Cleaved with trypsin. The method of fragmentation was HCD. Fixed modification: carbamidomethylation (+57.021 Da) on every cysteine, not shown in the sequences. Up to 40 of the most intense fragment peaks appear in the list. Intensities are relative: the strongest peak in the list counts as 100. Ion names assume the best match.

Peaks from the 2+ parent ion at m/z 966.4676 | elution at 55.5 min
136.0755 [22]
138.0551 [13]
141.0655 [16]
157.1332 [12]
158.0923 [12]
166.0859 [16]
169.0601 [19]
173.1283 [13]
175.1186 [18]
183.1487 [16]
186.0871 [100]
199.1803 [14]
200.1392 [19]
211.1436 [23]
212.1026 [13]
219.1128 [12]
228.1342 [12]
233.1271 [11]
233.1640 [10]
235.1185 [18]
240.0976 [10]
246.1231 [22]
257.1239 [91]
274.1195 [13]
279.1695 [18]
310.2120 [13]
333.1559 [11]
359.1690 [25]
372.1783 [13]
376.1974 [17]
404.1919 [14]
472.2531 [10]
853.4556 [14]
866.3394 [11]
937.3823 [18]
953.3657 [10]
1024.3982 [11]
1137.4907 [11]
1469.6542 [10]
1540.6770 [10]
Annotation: y1 +F 166.09 | y2 +L 279.17 | b2 +AN 186.09 | b3 +A 257.12 | b4 +F 404.19 | b13 1469.65 | b14 +A 1540.68 | b2-NH3 169.06 | b3-NH3 240.10 | a2 158.09 | a4 376.20 | int. AF 219.11 | int. PH 235.12 | int. NAF 333.16 | int. PHH 372.18 | imm(Y) 136.08
Suggested sequence: ANAFLSPHHYDSEAILF
Confidence: fairly confident
Other candidates: nothing close
Calculated mass: 1930.9214 Da; Mass error: -0.4 ppm; Bonds covered: 7 of 16; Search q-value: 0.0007; Cleavage: one end was not made by the enzyme; Order not fixed by the main ion series: A1-N2, L5-E13